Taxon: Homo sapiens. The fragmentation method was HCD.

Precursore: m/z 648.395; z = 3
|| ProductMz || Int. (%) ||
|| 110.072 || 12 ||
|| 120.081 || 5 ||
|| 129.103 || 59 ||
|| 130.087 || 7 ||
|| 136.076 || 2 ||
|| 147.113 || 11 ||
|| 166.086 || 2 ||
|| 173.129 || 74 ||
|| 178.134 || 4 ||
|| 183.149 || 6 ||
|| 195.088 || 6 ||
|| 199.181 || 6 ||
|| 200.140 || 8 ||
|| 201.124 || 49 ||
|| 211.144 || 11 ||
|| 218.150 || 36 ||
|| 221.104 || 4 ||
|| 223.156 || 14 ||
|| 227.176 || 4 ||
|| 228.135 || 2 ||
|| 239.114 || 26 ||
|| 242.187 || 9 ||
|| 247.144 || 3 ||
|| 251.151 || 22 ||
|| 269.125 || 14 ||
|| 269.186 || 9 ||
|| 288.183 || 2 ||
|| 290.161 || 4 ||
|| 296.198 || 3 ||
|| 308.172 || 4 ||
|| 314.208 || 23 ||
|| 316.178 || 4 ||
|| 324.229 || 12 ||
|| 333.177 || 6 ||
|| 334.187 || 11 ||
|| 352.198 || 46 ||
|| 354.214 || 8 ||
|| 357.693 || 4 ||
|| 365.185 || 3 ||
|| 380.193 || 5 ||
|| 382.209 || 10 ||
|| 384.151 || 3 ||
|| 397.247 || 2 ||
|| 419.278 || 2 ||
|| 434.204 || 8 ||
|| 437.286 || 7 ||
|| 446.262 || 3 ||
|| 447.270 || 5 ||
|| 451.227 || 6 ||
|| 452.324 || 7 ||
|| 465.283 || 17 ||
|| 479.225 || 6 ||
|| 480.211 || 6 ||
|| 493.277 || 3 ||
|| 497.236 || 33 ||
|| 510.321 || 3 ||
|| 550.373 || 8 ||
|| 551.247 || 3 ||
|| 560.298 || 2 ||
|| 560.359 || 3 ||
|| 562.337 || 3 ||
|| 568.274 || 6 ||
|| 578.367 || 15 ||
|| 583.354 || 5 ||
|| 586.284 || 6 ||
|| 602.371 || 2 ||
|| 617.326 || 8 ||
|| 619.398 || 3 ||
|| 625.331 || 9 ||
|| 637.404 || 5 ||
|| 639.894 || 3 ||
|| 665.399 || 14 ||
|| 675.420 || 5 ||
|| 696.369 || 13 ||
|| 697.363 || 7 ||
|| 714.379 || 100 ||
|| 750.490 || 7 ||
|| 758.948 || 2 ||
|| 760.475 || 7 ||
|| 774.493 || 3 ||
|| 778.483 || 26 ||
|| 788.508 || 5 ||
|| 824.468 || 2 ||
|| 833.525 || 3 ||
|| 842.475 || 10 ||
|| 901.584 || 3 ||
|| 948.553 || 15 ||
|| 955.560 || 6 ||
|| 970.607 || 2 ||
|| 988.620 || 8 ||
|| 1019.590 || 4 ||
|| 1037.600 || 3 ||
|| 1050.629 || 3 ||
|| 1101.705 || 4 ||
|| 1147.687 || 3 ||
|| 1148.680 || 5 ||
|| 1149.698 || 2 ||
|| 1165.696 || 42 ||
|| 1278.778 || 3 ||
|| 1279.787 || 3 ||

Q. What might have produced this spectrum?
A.
* SLLLTHLPLLKPGNLDAK | 0.99

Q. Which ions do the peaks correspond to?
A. 147.113 is y(1), 218.150 is y(2), 333.177 is y(3), 446.262 is y(4), 617.326 is y(6), 714.379 is y(7), 357.693 is y(7)(2+), 842.475 is y(8), 955.560 is y(9), 1165.696 is y(11), 583.354 is y(11)(2+), 1278.778 is y(12), 639.894 is y(12)(2+), 758.948 is y(14)(2+), 201.124 is b(2), 314.208 is b(3), 665.399 is b(6), 778.483 is b(7), 988.620 is b(9), 1101.705 is b(10), 129.103 is y(1)-H2O, 130.087 is y(1)-NH3, 200.140 is y(2)-H2O, 696.369 is y(7)-H2O, 824.468 is y(8)-H2O, 1050.629 is y(10)-H2O, 1147.687 is y(11)-H2O, 296.198 is b(3)-H2O, 760.475 is b(7)-H2O, 970.607 is b(9)-H2O, 173.129 is a(2), 637.404 is a(6), 750.490 is a(7), 183.149 is int(LP-CO), 199.181 is int(LL-CO), 211.144 is int(LP), 221.104 is int(TH-H2O), 223.156 is int(HL-CO), 227.176 is int(LL), 228.135 is int(NL), 239.114 is int(TH), 242.187 is int(LK), 251.151 is int(HL), 269.125 is int(PGN), 324.229 is int(LPL), 334.187 is int(LTH-H2O), 352.198 is int(LTH), 382.209 is int(PGNL), 452.324 is int(PLLK), 465.283 is int(LLTH), 497.236 is int(PGNLD), 568.274 is int(PGNLDA), 110.072 is imm H, 1279.787 is y(12) 13C